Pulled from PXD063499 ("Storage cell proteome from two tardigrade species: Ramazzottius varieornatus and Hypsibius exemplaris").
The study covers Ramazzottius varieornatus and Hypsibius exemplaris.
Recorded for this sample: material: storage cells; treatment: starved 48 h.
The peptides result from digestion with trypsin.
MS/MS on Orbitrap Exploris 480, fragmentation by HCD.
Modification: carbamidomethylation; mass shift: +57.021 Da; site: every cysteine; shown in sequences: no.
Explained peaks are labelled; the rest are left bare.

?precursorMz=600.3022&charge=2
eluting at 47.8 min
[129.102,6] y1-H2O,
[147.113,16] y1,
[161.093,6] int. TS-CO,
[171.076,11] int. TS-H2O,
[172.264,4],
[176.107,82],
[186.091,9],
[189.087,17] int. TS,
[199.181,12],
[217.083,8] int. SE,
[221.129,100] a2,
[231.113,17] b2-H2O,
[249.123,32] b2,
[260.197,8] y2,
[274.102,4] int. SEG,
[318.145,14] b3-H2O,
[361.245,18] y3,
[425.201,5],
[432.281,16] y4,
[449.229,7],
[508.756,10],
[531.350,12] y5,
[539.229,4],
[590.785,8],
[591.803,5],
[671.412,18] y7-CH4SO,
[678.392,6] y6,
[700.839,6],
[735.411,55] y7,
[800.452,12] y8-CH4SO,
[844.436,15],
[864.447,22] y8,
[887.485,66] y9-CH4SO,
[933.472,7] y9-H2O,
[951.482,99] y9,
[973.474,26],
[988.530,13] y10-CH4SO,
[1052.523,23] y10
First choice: FTSEGM[Oxidation]VATLK 0.99
Mods: oxidation on M6
Chemical formula: C52H86N12O18S
Calculated monoisotopic mass: 1198.5904 Da
Error: -0.4 ppm
Share of listed intensity explained: 76%
Bonds covered: 10 of 10
Protein: FABP6 (RvY_12500-1, A0A1D1VQ60)
Precursor neutral mass: 1198.590 Da
Stretches of unproven order: none